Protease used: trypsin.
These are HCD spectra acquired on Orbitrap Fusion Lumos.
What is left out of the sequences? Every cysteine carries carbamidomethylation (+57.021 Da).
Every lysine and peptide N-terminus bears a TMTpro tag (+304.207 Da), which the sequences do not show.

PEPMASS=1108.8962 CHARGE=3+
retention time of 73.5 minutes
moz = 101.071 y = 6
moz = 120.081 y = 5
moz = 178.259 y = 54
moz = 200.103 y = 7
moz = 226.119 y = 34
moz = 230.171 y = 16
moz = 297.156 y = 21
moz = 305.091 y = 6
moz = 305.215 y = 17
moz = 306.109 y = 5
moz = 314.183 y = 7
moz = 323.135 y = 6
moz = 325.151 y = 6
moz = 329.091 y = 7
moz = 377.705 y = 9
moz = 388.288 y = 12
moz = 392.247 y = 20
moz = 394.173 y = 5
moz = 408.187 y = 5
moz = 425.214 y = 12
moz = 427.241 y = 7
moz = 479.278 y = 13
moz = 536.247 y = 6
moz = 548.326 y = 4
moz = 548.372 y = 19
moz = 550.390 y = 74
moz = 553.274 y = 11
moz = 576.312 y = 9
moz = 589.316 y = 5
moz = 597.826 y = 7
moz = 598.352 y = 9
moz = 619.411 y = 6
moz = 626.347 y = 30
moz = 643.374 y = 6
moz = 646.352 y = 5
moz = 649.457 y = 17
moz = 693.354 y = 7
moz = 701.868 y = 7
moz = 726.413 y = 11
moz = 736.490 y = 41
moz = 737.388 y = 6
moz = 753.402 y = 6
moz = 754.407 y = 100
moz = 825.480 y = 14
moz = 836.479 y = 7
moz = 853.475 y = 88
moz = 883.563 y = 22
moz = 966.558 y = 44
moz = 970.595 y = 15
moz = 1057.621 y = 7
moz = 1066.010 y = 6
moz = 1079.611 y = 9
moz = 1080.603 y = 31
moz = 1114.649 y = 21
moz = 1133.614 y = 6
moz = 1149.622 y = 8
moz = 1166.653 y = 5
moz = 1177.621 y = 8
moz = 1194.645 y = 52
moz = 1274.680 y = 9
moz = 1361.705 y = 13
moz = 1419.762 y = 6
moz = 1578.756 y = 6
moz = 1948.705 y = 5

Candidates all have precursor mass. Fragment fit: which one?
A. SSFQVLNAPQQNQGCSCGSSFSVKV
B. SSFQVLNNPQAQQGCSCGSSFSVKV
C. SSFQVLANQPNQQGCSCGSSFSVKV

B, i.e. SSFQVLNNPQAQQGCSCGSSFSVKV.

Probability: 99%
Peak annotations: b4 754.407; b5 853.475; y2 550.390; b8 1194.645; b6 966.558; y4 736.490; int(PQ) 226.119; b7 1080.603; b3 626.347; y5 883.563; y8 1114.649; int(PQA) 297.156; b1 392.247; y3 649.457; cleaved tag 305.215; y6 970.595; a5 825.480; b2 479.278; y10 1361.705; int(PQAQ) 425.214; int(PQAQQ) 553.274; a4 726.413; a3 598.352; y9 1274.680; b8-NH3 1177.621; y7 1057.621; int(QA) 200.103; int(GCS) 305.091; y12 1578.756; int(SVK) 619.411; Imm-Q 101.071; b10 1419.762; y17^2 1066.010; b4-NH3 737.388; a8 1166.653; Imm-F 120.081